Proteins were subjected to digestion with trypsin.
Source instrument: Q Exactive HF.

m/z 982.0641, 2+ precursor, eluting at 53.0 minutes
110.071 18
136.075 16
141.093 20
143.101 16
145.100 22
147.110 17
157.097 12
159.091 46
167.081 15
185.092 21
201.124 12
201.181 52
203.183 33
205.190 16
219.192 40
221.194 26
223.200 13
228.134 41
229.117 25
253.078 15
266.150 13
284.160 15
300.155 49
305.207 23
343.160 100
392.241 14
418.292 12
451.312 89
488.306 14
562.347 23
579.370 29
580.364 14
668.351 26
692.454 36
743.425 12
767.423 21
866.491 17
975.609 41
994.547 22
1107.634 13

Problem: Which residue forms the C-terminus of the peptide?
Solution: K = lysine.

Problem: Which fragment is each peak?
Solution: 451.312 y1, 580.364 y2, 743.425 y3, 392.241 b1, 668.351 b3, 767.423 b4, 866.491 b5, 994.547 b6, 1107.634 b7, 562.347 y2-H2O, 136.075 imm Y

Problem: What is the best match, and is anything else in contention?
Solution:
1) (itraq8)-SFEVVQIIYEK(itraq8) (prob. 99%)

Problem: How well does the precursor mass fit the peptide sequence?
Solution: Error -7.7 ppm vs. calculated m/z 982.0716.

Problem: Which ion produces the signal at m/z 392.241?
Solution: At m/z 392.241 the ion is b1, which denotes the first residue (S), charge 1+.

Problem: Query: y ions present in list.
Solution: y1, y2 and y3.

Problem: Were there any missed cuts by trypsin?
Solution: None were missed.